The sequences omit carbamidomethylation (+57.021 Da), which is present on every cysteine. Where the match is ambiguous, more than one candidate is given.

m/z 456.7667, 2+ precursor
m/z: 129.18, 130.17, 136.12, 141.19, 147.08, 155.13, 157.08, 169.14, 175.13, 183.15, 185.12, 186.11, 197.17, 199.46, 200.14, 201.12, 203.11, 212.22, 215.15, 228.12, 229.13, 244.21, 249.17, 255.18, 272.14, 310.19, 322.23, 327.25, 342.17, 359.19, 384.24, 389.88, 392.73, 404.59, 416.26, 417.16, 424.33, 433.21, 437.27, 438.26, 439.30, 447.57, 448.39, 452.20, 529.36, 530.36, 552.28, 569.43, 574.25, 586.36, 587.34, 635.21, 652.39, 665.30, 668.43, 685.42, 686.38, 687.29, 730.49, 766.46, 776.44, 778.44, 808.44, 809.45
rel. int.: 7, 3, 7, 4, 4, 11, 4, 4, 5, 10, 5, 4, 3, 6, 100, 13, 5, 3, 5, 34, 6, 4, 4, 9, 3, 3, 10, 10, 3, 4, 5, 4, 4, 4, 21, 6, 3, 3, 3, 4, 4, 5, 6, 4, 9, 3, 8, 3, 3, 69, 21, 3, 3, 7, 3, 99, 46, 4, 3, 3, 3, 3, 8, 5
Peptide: NIVGIGSPR (99%)
Mass error: -0.0 ppm | Matched intensity: 67% | Backbone bonds with an ion: 7 of 8 | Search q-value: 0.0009 | Measured neutral mass: 911.519 Da | Order not shown by the fragments: N1-I2
Peak identities: y1 (175.13); a2 (200.14); b2 (228.12); y2-NH3 (255.18); y2 (272.14); b3-NH3 (310.19); b3 (327.25); y3-NH3 (342.17); y3 (359.19); b4 (384.24); y4 (416.26); y4 M+1 (417.16); y5 (529.36); y5 M+1 (530.36); y6 (586.36); y6 M+1 (587.34); y7-NH3 (668.43); y7 (685.42); y7 M+1 (686.38)

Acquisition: Digestion of the proteins employed trypsin. These are HCD spectra acquired on Orbitrap Fusion. Fragment m/z values are accurate only to about 0.5.